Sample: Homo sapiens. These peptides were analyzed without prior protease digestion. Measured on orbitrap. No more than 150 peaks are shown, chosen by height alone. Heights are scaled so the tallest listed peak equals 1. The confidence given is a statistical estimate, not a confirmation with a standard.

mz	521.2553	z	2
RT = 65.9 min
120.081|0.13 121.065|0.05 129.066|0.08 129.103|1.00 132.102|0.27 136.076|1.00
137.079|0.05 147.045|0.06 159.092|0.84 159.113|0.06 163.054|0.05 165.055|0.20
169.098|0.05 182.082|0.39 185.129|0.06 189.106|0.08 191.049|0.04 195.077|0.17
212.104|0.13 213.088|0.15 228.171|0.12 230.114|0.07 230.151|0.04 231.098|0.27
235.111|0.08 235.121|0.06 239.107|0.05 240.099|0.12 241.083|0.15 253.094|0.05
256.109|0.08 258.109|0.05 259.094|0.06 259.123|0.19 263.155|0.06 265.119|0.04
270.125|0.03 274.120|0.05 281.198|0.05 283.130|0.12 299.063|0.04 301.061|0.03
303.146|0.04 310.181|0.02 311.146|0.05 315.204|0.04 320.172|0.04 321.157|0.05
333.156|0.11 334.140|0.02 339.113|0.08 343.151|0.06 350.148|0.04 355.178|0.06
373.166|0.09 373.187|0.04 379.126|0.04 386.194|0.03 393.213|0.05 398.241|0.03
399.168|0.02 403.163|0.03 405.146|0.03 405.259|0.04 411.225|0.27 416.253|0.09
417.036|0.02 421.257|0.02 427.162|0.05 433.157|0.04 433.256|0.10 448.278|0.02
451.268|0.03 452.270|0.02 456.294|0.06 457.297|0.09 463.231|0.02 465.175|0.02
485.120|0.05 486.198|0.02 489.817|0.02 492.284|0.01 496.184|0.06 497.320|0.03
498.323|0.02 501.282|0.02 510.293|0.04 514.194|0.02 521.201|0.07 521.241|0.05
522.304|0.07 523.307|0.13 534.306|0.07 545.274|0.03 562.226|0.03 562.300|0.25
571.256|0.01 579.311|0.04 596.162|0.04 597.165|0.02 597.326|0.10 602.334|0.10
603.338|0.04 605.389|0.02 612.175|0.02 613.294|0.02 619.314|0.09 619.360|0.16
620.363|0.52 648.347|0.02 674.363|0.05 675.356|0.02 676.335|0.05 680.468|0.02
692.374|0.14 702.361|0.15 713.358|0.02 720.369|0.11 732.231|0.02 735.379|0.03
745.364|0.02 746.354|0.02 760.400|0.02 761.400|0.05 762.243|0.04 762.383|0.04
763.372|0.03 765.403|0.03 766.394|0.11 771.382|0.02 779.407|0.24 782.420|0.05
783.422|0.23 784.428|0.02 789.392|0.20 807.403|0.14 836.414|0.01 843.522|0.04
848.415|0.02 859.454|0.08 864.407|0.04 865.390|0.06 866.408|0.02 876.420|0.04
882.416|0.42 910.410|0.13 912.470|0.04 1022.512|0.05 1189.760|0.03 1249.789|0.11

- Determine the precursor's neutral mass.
  From (m/z − 1.00728) × 2 we get 1040.496 Da.

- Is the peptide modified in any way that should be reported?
  No, none.

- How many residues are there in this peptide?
  Residues: 9.

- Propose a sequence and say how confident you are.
  - RYLEGTSCI (prob. 0.99)

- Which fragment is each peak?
  132.102 = y1, 136.076 = Y immonium, 137.079 = Y immonium 13C, 235.111 = y2, 303.146 = b2-NH3, 320.172 = b2, 405.259 = a3, 433.256 = b3, 534.306 = a4, 545.274 = b4-NH3, 562.300 = b4, 692.374 = a6, 702.361 = b6-H2O, 720.369 = b6, 779.407 = a7, 789.392 = b7-H2O, 807.403 = b7, 882.416 = a8, 910.410 = b8
Likely interfering peptide: QEYPAIRY/2 at m/z 520.26, with 182.082 = y1, 258.109 = b2, 451.268 = y3, 522.304 = y4, 619.360 = y5, 782.420 = y6